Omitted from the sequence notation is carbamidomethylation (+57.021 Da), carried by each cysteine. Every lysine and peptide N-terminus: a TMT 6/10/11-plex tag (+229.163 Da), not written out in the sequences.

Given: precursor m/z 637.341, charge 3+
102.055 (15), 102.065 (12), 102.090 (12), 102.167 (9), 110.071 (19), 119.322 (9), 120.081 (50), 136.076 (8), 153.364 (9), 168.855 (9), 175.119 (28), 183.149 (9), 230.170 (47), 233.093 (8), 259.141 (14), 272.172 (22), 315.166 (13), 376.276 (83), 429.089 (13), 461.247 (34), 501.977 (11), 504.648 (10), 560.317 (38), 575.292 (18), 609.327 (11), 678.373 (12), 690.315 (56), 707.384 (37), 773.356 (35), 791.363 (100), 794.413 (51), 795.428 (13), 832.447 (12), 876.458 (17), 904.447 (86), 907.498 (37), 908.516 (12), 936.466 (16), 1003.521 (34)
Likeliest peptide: ETDDTLVLSFVGQTR (very strong, 99%)
Modifications: only the fixed ones
Monoisotopic mass: 1908.9996 Da
Intensity explained: 66%
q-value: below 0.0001
From protein: DNA damage-binding protein 1 (Ddb1, Q9ESW0)
Neutral mass: 1909.001 Da
Peak labels: immonium E (102.055), immonium F (120.081), y(1) (175.119), cleaved tag (230.170), y(2)-NH3 (259.141), y(4) (461.247), y(5) (560.317), b(3) (575.292), b(4) (690.315), y(6) (707.384), b(5)-H2O (773.356), b(5) (791.363), y(7) (794.413), b(6) (904.447), y(8) (907.498), b(7) (1003.521)

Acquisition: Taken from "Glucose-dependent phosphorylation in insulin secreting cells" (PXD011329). The biological material was derived from Rattus norvegicus. Experimental condition: strain: INS-1E; material: cell lysate; medium: Krebs-Ringer bicarbonate HEPES buffer; multiplexed conditions: high glucose 16.7 mM and low glucose 2.5 mM at 5, 30 and 60 min. enzyme=trypsin. Instrument of acquisition: LTQ Orbitrap Elite.